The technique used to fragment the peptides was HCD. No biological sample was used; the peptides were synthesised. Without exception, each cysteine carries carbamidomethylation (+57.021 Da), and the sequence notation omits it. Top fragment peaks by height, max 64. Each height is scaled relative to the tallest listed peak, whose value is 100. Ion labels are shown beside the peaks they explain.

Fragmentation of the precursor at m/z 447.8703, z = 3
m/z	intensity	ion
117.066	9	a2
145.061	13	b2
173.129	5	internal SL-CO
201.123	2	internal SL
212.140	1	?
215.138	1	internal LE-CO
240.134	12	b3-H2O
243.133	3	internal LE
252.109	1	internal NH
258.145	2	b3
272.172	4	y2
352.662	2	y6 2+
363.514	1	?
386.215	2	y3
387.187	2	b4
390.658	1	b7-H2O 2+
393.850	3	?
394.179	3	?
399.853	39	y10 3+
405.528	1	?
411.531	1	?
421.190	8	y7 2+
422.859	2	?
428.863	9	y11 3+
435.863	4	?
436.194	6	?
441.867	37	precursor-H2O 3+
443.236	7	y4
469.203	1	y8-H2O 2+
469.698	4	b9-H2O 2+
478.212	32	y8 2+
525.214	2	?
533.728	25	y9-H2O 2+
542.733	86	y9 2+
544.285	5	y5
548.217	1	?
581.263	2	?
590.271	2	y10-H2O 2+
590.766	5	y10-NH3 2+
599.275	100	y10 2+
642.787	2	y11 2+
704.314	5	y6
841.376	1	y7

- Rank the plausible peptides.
  GSLENHCTGNPR
Reliability: near certain